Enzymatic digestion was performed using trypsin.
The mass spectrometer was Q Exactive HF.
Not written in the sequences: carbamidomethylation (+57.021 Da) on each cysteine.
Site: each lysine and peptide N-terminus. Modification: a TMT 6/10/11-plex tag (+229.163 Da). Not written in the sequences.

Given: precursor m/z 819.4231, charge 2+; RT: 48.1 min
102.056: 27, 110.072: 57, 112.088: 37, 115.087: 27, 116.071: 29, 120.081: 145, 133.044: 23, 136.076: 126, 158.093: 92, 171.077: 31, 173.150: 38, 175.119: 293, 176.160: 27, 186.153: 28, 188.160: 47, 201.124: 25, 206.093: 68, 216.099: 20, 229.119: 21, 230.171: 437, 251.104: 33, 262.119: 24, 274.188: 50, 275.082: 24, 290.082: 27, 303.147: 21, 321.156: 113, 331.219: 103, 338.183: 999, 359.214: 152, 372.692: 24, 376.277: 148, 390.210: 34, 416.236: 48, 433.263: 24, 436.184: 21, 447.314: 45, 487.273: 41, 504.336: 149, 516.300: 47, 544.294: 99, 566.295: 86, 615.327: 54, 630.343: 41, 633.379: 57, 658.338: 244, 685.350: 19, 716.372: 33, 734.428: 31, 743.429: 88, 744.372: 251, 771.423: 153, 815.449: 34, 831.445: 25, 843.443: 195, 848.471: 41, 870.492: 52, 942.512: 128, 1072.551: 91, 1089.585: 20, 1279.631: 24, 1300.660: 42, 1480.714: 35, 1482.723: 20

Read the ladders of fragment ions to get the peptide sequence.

The precursor at m/z 819.4231, charge 2+, has a neutral mass of 1636.832 Da.

y ladder as read from the C-terminus, with water plus a proton (19.018) as the base:
y1 175.119: +156.101 = R
y2 338.183: +163.064 = Y
y4 566.295: +228.112 = a gap (could be D + L/I, or E + V, or M + P, in either order)
y? 1279.631: +713.336 = a gap of unknown composition
Step from the last y ion to MH+: 358.21 = E with the terminal +229.16

b-ion series, N-terminus onward, starting at 1.007 (a proton):
b1 359.214: +358.207 = E with the terminal +229.16
b2 416.236: +57.022 = G
b3 544.294: +128.058 = Q
b4 658.338: +114.044 = N
b5 771.423: +113.085 = L/I
b6 870.492: +99.069 = V
b8 1072.551: +202.059 = a gap (could be A + M, or D + S, in either order)
b10 1300.660: +228.109 = a gap (could be D + L/I, or E + V, or M + P, in either order)
Remainder from the last b ion to MH+ minus water: 319.17 = a gap (could be R + Y, in either order)

These steps get as far as EGQNLV[202.059 Da][228.109 Da]YR, leaving the gaps open. L = Leu or Ile.

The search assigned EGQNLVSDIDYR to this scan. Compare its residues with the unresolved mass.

202.059 Da is SD, whose residues add up to 202.059.
228.109 Da is ID, whose residues add up to 228.111.
The peptide's calculated mass is 1636.826 Da.

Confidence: 0.99
Labelled peaks: 102.06 (imm. E), 112.09 (imm. R-NH3), 136.08 (imm. Y), 158.09 (y1-NH3+), 175.12 (y1+), 201.12 (int DI-CO), 229.12 (int DI), 230.17 (tag ion), 321.16 (y2-NH3+), 331.22 (a1+), 338.18 (y2+), 359.21 (b1+), 416.24 (b2+), 436.18 (y3-NH3+), 516.30 (a3+), 544.29 (b3+), 566.30 (y4+), 630.34 (a4+), 658.34 (b4+), 743.43 (a5+), 771.42 (b5+), 870.49 (b6+), 1072.55 (b8+), 1279.63 (y11+), 1300.66 (b10+)